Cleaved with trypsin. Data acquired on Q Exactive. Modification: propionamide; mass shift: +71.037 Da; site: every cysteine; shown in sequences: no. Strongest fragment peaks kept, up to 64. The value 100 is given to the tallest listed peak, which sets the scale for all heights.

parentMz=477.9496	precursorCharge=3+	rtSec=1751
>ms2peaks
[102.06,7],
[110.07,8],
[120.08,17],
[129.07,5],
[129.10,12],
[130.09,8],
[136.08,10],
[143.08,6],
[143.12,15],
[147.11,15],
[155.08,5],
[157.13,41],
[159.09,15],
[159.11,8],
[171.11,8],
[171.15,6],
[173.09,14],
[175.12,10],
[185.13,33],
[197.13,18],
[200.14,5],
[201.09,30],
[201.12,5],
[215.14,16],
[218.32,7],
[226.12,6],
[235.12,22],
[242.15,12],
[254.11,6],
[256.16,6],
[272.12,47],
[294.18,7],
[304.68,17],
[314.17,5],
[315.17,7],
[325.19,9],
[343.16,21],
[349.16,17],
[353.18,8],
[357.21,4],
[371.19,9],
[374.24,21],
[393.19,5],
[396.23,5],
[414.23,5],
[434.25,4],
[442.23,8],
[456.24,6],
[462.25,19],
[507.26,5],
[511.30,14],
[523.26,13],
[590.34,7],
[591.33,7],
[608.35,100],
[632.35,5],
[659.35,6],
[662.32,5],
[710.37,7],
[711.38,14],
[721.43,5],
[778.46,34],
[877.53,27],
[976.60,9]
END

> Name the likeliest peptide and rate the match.
1) IAEAAVVGIPHNIK (confidence 0.99)

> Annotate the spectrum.
* 608.35 = y5
* 272.12 = int(AEA)
* 157.13 = a2
* 778.46 = y7
* 185.13 = b2
* 201.09 = int(AE)
* 877.53 = y8
* 235.12 = int(PH)
* 343.16 = int(AEAA)
* 374.24 = y3
* 462.25 = int(IPHN)
* 349.16 = int(PHN)
* 304.68 = y5^2+
* 143.12 = int(AV-28)
* 147.11 = y1
* 173.09 = int(AE-28)
* 511.30 = y4
* 242.15 = int(AAV)
* 129.10 = y1-18
* 976.60 = y9
* 371.19 = int(EAAV)
* 171.11 = int(AV)
* 110.07 = immonium H
* 130.09 = y1-17
* 591.33 = y5-17
* 102.06 = immonium E
* 256.16 = int(VVG)
* 143.08 = int(AA)
* 254.11 = int(AEA-18)
* 456.24 = b5
* 314.17 = b3
* 721.43 = y6
* 357.21 = y3-17

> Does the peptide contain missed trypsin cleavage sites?
Zero missed sites.

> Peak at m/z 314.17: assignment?
The ion at m/z 314.17 is b3, corresponding to the first 3 residues (IAE), charge 1+.